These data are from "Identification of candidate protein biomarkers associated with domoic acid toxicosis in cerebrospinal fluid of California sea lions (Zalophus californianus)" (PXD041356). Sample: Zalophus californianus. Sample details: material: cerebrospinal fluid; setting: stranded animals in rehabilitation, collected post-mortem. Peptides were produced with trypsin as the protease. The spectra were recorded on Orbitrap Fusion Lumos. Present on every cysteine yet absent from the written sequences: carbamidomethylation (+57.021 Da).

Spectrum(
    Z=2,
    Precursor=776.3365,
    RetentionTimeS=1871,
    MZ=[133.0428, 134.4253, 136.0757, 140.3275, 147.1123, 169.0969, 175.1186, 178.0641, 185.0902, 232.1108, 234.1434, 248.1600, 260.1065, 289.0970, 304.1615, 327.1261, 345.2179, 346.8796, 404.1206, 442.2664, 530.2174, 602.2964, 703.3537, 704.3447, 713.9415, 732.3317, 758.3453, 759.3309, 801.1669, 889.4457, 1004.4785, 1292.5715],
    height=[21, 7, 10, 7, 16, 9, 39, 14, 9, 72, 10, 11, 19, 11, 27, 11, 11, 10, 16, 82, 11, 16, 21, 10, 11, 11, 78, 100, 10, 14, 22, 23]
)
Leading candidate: CVCQDSVTCPPTK
Confidence in the match: very strong
Not ruled out: none in contention
Chemical formula: C61H102N18O23S3
Monoisotopic mass: 1550.6527 Da
Matched intensity: 48%
Bonds covered: 9 of 12
Taxon: Zalophus californianus
Precursor neutral mass: 1550.658 Da
Termini: one end was not made by the enzyme
Fragment assignments: 133.0428 is a1, 147.1123 is y1, 232.1108 is a2, 248.1600 is y2, 260.1065 is b2, 289.0970 is int CQ, 345.2179 is y3, 404.1206 is int CQD, 442.2664 is y4, 602.2964 is y5, 703.3537 is y6, 889.4457 is y8, 1004.4785 is y9, 1292.5715 is y11